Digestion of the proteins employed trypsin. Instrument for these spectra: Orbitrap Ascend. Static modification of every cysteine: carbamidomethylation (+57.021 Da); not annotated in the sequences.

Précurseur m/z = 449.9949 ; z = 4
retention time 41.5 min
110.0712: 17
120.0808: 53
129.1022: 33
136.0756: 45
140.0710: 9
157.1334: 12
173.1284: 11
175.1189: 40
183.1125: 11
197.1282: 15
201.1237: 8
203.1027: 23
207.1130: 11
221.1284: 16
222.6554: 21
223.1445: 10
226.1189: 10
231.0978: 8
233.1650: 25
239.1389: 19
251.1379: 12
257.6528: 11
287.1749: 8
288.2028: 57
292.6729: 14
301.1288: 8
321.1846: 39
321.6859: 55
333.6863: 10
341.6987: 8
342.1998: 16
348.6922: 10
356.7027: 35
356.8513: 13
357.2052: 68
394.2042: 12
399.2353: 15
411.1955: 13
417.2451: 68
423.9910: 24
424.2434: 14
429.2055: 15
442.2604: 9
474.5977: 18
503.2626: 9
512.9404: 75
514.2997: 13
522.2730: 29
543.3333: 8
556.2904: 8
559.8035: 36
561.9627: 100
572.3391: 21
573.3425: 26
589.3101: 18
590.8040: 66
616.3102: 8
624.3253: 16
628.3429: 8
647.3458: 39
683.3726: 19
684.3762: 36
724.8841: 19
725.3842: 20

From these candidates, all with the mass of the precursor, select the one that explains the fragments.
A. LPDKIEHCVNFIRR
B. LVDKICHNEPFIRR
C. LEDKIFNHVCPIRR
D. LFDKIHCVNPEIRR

Result: D, LFDKIHCVNPEIRR. The counts of b and y ions that match are 3 for A, 3 for B, 3 for C and 12 for D.

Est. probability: 99%
Ion assignments: immonium H at 110.07, immonium F at 120.08, y1 at 175.12, y3++ at 222.66, a2 at 233.17, y4++ at 287.17, y9+++ at 394.20, internal-EIR at 399.24, y7++ at 442.26, y11+++ at 474.60, y12+++ at 512.94, y8++ at 522.27, y13+++ at 561.96, y4 at 573.34, y9++ at 590.80, y10++ at 647.35